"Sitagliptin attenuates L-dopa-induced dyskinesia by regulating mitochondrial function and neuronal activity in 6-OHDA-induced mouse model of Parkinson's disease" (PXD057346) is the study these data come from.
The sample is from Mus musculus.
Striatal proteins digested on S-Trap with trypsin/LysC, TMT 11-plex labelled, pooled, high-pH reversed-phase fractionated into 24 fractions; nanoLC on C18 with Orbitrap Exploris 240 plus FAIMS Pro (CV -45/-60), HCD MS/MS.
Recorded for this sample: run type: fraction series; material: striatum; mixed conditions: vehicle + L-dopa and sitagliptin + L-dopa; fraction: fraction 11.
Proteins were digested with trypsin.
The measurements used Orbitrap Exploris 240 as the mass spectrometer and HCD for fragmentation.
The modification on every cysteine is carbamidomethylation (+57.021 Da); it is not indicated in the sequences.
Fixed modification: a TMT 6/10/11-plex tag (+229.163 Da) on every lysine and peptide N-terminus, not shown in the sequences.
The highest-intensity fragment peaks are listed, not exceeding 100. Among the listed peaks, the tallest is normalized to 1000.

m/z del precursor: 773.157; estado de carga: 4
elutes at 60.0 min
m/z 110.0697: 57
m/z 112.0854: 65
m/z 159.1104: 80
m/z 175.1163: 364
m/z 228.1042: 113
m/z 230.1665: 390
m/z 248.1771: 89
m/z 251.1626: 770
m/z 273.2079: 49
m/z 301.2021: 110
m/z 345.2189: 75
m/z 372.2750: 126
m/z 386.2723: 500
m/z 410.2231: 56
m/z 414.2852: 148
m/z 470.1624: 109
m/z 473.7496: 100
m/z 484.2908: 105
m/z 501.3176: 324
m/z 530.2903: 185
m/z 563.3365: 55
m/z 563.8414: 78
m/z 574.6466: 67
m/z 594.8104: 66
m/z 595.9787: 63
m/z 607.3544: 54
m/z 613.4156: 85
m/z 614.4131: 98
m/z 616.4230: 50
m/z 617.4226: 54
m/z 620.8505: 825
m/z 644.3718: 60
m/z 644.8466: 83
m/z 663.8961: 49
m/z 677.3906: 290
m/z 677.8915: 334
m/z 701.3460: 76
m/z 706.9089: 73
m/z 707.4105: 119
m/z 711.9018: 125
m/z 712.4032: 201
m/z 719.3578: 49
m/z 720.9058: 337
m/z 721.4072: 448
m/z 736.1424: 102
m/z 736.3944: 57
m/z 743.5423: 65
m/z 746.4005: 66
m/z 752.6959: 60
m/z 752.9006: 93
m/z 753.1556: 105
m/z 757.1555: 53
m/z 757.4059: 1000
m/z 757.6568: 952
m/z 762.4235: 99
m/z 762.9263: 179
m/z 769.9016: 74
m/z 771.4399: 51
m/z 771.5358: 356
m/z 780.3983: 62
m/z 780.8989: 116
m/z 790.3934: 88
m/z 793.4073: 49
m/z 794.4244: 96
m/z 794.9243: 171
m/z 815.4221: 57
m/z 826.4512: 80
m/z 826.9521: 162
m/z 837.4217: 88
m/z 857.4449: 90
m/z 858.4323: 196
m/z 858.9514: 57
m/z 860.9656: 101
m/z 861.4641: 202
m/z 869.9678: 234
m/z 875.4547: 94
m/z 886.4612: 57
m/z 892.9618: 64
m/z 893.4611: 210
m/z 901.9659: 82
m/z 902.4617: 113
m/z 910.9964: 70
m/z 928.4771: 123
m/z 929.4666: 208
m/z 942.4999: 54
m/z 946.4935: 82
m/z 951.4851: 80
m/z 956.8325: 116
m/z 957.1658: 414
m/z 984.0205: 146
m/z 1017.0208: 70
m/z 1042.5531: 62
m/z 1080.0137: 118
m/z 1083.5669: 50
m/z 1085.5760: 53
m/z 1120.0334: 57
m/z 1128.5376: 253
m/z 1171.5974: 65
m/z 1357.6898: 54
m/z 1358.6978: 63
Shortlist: {"ALKPPCDLSM[+15.9949]QSVEIAGTTDGIRR": "99%"}
Matched intensity: 53%
Bond coverage: 15 of 23
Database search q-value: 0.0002
Protein match: Long-chain-fatty-acid--CoA ligase 1 (Acsl1, P41216)
Position in protein: 50-73
Species: Mus musculus
Peak annotations: y1 (175.1163) | y4 (501.3176) | y4++ (251.1626) | y8 (875.4547) | y9 (946.4935) | y9++ (473.7496) | y10++ (530.2903) | y11++ (594.8104) | b1 (301.2021) | b2 (414.2852) | b3 (771.5358) | b3++ (386.2723) | b6++ (563.3365) | b7++ (620.8505) | b8++ (677.3906) | b9++ (720.9058) | b10++ (794.4244) | b12++ (901.9659) | y4-NH3 (484.2908) | y8-H2O (857.4449) | y8-NH3 (858.4323) | y9-H2O (928.4771) | y9-NH3 (929.4666) | y10-NH3 (1042.5531) | y11-NH3 (1171.5974) | y13-NH3 (1357.6898) | b9-H2O++ (711.9018) | b12-H2O++ (892.9618) | b12-NH3++ (893.4611) | b13-H2O++ (942.4999) | a1 (273.2079) | a3 (743.5423) | parent-CH4SO++++ (757.1555) | internal PPCD (470.1624) | imm(R-NH3) (112.0854) | cleaved tag (230.1665) | b8++ 13C (677.8915) | b9-H2O++ 13C (712.4032) | b9++ 13C (721.4072) | b10++ 13C (794.9243) | b12++ 13C (902.4617) | y13-NH3 13C (1358.6978)